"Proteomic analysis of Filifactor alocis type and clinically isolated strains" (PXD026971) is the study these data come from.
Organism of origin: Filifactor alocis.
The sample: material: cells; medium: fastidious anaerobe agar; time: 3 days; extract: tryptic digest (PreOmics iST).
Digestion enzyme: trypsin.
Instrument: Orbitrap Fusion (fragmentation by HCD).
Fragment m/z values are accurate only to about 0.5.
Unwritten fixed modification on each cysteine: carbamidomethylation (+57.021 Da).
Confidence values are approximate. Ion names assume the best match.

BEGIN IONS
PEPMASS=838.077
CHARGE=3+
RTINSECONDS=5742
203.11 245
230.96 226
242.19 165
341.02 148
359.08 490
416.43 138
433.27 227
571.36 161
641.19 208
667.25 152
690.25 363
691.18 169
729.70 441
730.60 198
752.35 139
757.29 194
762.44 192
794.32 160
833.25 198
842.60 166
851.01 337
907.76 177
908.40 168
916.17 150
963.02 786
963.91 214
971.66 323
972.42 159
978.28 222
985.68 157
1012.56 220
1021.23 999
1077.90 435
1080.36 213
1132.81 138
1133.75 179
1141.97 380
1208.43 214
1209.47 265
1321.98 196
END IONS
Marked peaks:
- y5, 690.25
- y8 +ENF, 1080.36
- y9 +Q, 1208.43
- y11^2+ +HI, 729.70
- y13^2+ +LE, 851.01
- y14^2+ +I, 907.76
- y15^2+ +Q, 971.66
- y16^2+ +V, 1021.23
- y17^2+ +L, 1077.90
- y18^2+ +Q, 1141.97
- b2 +TE, 230.96
- b3 +Q, 359.08
- b5 +LV, 571.36
- b3-H2O, 341.02
- b8-NH3, 908.40
- a2, 203.11
- y12^2+ or b7-H2O, 794.32
- y5 iso1, 691.18
What it could be:
  TEQLVQILEHIQENFPECER 99%
Calculated mass: 2511.2064 Da; Matched intensity: 55%; Observed mass: 2511.209 Da; Residues the ladder does not order: T1-E2, L8-E9, H10-I11, E13-F15, P16-R20